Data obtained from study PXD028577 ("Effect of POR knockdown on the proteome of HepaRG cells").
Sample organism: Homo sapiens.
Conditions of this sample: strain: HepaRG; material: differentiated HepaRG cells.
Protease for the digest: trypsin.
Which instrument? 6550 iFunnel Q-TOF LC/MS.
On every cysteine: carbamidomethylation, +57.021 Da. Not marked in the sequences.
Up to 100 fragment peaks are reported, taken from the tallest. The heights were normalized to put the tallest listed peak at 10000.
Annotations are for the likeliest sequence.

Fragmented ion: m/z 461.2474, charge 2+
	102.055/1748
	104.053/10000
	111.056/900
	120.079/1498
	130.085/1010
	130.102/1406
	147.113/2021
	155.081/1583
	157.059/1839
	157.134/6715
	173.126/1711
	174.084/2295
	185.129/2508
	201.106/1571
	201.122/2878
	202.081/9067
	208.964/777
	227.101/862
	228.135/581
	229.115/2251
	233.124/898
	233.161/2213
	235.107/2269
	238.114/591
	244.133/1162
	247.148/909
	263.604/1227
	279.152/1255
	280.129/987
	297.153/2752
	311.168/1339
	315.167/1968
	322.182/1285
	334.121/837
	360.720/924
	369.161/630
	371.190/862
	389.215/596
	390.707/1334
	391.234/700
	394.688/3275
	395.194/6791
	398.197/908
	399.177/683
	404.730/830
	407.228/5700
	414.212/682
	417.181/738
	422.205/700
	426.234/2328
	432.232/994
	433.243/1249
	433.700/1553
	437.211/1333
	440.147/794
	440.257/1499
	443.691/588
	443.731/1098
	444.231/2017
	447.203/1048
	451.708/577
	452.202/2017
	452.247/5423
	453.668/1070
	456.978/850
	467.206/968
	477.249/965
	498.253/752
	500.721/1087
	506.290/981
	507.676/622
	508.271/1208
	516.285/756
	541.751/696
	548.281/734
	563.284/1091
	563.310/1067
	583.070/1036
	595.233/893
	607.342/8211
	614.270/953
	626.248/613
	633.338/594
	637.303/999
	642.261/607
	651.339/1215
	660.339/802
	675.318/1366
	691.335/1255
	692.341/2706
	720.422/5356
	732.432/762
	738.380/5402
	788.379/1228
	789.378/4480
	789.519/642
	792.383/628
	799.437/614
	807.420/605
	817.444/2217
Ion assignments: 130.085: y1-NH3, 147.113: y1, 174.084: a2, 202.081: b2, 297.153: b3-H2O, 315.167: b3, 452.247: prec-H2O++, 508.271: y4, 607.342: y5, 720.422: y6, 817.444: y7-NH3
Potential peptides:
1. SNLVSHHK - 90%
PTMs: none
Chemical formula: C39H64N14O12
Monoisotopic mass: 920.4828 Da
Precursor error: -2.8 ppm
Bonds covered: 4 of 7
Source protein: Zinc finger protein 234 (ZNF234, Q14588)
Organism: Homo sapiens
Neutral mass: 920.480 Da
Order taken from the database: S1-N2, S5-H7